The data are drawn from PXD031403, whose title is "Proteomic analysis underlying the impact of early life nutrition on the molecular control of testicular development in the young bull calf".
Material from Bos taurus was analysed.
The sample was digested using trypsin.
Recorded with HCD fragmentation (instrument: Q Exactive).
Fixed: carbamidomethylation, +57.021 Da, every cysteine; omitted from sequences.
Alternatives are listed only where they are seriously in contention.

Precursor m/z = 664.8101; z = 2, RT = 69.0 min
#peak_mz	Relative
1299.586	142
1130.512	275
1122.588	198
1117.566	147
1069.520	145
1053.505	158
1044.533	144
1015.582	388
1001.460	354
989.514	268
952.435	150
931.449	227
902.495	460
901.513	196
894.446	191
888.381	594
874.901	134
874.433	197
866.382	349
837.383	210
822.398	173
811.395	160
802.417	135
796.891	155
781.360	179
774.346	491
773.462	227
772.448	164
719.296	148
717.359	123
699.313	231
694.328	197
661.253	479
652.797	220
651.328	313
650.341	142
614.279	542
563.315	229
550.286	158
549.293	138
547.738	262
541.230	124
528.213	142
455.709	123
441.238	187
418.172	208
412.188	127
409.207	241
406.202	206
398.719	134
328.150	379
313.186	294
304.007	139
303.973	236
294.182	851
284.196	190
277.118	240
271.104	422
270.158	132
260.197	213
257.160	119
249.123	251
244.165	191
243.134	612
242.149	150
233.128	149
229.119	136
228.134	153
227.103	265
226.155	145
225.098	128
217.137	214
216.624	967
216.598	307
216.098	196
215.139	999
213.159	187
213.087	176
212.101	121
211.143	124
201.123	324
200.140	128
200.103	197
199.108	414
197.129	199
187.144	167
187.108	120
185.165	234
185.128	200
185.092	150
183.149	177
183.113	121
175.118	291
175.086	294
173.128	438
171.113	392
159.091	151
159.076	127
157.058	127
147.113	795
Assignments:
| m/z | ion |
|---|---|
| 271.104 | y2 |
| 418.172 | y3 |
| 661.253 | y5 |
| 774.346 | y6 |
| 888.381 | y7 |
| 1001.460 | y8 |
| 1130.512 | y9 |
| 614.279 | y10^2 |
| 199.108 | b2 |
| 328.150 | b3 |
| 441.238 | b4 |
| 528.213 | y4-H2O |
| 650.341 | b6-H2O |
| 651.328 | b6-NH3 |
| 171.113 | a2 |
Assignment: TPELNLDQFHD - high, 99%
Modified residues: none; Chemical formula: C58H85N15O21; Calculated monoisotopic mass: 1327.6044 Da; Precursor error: +0.9 ppm; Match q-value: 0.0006; Protein: Calnexin (CANX, A7Z066); Location: 172-182; Specificity: one end was not made by the enzyme; Order taken from the database: D7-Q8, H10-D11